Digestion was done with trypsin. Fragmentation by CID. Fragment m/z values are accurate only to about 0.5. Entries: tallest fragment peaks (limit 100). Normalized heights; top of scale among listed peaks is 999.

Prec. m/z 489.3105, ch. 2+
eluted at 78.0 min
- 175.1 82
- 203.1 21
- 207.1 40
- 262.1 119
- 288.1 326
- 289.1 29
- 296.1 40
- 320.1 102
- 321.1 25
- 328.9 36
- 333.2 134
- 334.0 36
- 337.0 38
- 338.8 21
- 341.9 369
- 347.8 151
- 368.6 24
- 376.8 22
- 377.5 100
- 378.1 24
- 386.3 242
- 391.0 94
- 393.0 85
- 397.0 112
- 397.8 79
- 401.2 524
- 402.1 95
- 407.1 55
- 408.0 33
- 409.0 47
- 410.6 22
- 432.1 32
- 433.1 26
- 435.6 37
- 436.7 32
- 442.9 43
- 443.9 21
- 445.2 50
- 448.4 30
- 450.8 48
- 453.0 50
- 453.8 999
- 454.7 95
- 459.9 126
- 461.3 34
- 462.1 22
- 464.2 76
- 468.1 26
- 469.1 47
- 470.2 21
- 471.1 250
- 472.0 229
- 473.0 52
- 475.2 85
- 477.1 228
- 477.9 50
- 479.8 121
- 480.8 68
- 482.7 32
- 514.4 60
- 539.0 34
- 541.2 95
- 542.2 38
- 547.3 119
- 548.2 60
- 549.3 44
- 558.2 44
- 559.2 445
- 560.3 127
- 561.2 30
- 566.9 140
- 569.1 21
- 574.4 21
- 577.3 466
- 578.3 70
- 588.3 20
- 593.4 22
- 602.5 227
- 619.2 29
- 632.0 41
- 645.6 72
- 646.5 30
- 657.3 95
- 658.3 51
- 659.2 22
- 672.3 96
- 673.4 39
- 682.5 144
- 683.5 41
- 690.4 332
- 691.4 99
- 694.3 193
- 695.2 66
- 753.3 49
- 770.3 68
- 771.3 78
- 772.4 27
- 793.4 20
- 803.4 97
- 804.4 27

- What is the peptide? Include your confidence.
  #1 (pyro)-QIAPALLLR (confidence 99%)

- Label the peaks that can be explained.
  175.1 [y_1] | 207.1 [b_2-H2O] | 288.1 [y_2] | 296.1 [b_3] | 341.9 [y_6^2] | 377.5 [y_7^2] | 393.0 [b_4] | 401.2 [y_3] | 402.1 [y_3 isotope] | 464.2 [b_5] | 514.4 [y_4] | 559.2 [b_6-H2O] | 577.3 [b_6] | 578.3 [b_6 isotope] | 672.3 [b_7-H2O] | 682.5 [y_6] | 683.5 [y_6 isotope] | 690.4 [b_7] | 691.4 [b_7 isotope] | 803.4 [b_8] | 804.4 [b_8 isotope]

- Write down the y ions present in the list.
  y1, y2, y3, y4, y6 and y7.

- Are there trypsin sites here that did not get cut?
  Missed sites: 0.

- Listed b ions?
  b3, b4, b5, b6, b7 and b8.